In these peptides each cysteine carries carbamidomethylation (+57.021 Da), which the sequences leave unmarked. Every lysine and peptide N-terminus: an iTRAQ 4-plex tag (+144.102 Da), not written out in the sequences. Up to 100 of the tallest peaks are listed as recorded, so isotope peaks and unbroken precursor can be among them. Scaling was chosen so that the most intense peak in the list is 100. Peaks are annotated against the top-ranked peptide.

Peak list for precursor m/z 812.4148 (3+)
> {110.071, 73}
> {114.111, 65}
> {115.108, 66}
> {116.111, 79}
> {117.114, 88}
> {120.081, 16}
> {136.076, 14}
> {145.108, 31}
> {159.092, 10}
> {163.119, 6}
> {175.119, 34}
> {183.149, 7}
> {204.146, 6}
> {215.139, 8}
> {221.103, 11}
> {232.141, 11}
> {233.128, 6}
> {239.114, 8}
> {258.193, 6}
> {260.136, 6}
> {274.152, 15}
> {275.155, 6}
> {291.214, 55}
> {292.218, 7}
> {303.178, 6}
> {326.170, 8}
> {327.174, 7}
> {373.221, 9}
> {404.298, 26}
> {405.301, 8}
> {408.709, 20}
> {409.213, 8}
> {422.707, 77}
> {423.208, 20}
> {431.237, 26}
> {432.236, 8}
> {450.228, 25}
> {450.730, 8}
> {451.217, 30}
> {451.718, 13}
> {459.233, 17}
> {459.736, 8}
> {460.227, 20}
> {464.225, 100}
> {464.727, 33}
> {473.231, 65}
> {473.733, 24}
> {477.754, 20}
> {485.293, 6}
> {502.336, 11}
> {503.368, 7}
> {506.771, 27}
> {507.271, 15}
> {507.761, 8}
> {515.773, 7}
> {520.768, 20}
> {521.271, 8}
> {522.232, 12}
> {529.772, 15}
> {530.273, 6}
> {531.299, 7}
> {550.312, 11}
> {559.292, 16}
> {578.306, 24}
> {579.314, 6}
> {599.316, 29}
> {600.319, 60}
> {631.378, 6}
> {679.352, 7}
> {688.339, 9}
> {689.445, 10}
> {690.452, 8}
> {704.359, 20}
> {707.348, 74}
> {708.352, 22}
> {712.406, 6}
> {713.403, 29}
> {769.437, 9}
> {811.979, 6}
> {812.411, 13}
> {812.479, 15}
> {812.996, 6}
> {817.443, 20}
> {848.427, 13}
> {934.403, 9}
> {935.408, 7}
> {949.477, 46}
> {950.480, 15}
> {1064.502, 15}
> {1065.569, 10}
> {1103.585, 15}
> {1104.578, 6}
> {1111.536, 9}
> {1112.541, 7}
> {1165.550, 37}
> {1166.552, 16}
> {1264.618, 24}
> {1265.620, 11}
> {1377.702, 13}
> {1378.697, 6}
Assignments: immonium H 110.07, reporter 114.11, reporter 115.11, reporter 116.11, reporter 117.11, immonium F 120.08, cleaved tag 145.11, y1 175.12, a1 204.15, int TL 215.14, int HT-H2O 221.10, b1 232.14, int HT 239.11, b2 303.18, b6(2+) 422.71, b6(2+) 13C 423.21, b3 431.24, b3 13C 432.24, b7-H2O(2+) 464.23, b7-H2O(2+) 13C 464.73, b7(2+) 473.23, b7(2+) 13C 473.73, y4 502.34, b8-H2O(2+) 520.77, b8-H2O(2+) 13C 521.27, b8(2+) 529.77, b8(2+) 13C 530.27, a4 550.31, b4 578.31, b4 13C 579.31, y5 631.38, a5 679.35, b5 707.35, b5 13C 708.35, precursor(3+) 812.41, y7 848.43, y8 949.48, y8 13C 950.48, y9 1064.50, y10 1165.55, y10 13C 1166.55, y11 1264.62, y11 13C 1265.62, y12 1377.70, y12 13C 1378.70
Possible identities:
1. SAQFEHTLLVTDTGCEILTR (firm, 99%)
Modifications: only the fixed ones | Calculated monoisotopic mass: 2434.2284 Da | Mass error: -2.4 ppm | Share of listed intensity explained: 63% | Bonds covered: 16 of 19 | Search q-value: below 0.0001 | Precursor neutral mass: 2434.223 Da | Order taken from the database: G14-C15, I17-T19

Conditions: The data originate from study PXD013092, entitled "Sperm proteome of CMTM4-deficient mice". Sample source (organism): Mus musculus. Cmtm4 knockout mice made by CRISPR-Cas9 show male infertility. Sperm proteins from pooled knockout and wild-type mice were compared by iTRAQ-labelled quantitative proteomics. Experimental condition: material: sperm; itraq mix: Cmtm4 knockout and wild type. Digestion of the proteins employed trypsin. Instrument for these spectra: Q Exactive.